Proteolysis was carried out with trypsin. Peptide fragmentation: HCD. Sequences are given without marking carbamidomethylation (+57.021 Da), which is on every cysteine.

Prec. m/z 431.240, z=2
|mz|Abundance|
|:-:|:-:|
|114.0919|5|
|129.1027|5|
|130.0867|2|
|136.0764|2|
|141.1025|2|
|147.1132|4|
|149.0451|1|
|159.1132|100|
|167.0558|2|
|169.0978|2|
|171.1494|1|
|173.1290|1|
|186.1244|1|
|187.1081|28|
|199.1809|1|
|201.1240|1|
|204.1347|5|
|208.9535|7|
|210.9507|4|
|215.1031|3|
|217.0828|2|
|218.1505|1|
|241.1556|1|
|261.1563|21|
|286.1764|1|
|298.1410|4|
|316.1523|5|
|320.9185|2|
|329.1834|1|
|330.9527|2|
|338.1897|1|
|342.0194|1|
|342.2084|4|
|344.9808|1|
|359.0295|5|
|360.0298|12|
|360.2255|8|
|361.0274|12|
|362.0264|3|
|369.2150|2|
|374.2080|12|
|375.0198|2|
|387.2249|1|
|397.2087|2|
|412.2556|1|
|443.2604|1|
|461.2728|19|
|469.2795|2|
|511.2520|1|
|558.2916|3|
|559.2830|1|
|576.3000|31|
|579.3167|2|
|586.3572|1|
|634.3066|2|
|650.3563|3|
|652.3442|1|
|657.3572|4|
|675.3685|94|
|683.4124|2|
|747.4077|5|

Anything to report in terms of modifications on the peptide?
No, none to report.

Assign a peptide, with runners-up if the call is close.
SVVDTVGGK (99%)

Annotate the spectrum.
129.1027	y1-H2O
130.0867	y1-NH3
147.1132	y1
159.1132	a2
169.0978	b2-H2O
173.1290	internal TV-CO
186.1244	y2-H2O
187.1081	b2
201.1240	internal TV
204.1347	y2
215.1031	internal VD
217.0828	internal DT
261.1563	y3
286.1764	b3
298.1410	internal VDT-H2O
316.1523	internal VDT
329.1834	y7-H2O(2+)
338.1897	y7(2+)
360.2255	y4
443.2604	y5-H2O
461.2728	y5
558.2916	y6-H2O
576.3000	y6
657.3572	y7-H2O
675.3685	y7

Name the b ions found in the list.
b2 and b3.

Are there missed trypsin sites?
No.

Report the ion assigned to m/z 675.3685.
The identity of the m/z 675.3685 peak is y7: the last 7 residues (VDTVGGK), charge 1+.